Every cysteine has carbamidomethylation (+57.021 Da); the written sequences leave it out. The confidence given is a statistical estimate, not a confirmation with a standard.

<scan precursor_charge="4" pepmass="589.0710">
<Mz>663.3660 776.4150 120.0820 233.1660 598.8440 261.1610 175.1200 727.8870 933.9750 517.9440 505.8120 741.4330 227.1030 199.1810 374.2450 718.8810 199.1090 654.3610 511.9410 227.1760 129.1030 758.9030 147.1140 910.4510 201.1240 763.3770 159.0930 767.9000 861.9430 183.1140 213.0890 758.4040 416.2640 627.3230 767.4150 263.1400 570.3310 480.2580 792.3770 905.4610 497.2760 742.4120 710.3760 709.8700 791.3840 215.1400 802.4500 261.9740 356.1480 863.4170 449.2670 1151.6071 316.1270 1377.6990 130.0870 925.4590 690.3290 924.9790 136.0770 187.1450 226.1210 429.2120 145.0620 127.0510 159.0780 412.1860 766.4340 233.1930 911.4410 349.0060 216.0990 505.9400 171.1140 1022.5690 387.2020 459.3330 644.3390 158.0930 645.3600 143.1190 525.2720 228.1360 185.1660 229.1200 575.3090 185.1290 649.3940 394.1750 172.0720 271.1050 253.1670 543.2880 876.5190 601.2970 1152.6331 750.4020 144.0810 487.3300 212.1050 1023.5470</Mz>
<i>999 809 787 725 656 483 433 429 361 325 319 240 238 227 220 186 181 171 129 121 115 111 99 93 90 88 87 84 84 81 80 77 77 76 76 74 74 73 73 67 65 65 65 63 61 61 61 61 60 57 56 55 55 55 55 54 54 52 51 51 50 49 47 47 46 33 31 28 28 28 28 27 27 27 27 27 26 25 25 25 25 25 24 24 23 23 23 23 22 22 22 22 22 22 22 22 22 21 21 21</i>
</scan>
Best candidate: FILIGSGNPEEGELRPQLLDR, probability 0.99
Formula: C104H169N29O33
Calculated mass: 2352.2438 Da
Precursor mass error: +4.7 ppm
Cleavages seen: 14 of 20
Residues whose order the peaks leave open: F1-I2, G7-N8, P16-D20
Fragment annotation:
- 120.0820: immonium F
- 127.0510: int. GS-H2O
- 143.1190: int. IG-CO
- 145.0620: int. GS
- 158.0930: y1-NH3
- 171.1140: int. IG
- 172.0720: int. GN
- 175.1200: y1
- 199.1090: int. PE-CO
- 199.1810: int. IL-CO
- 201.1240: int. LD-CO
- 212.1050: int. NP
- 226.1210: int. PQ
- 227.1030: int. PE
- 227.1760: int. IL
- 229.1200: int. LD
- 233.1660: a2
- 261.1610: b2
- 316.1270: int. GSGN
- 356.1480: int. PEE
- 374.2450: b3
- 449.2670: y7++
- 459.3330: a4
- 487.3300: b4
- 505.8120: y8++
- 517.9440: y13+++
- 570.3310: y9++
- 598.8440: y10++
- 654.3610: y11-H2O++
- 663.3660: y11++
- 718.8810: y12-H2O++
- 727.8870: y12++
- 741.4330: y6
- 767.4150: y13-H2O++
- 767.9000: y13-NH3++
- 776.4150: y13++
- 802.4500: b8
- 861.9430: y15++
- 905.4610: y16++
- 925.4590: y17-NH3++
- 933.9750: y17++

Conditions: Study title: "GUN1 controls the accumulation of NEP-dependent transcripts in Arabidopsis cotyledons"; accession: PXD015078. The sample comes from Arabidopsis thaliana. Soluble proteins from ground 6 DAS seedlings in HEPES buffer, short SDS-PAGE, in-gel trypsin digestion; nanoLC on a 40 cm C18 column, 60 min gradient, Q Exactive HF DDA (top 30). Experimental condition: strain: Col-0; genotype: wild type; material: seedlings (cotyledons); treatment: none (no lincomycin); time: 6 days after sowing; extract: soluble protein fraction. enzyme=trypsin.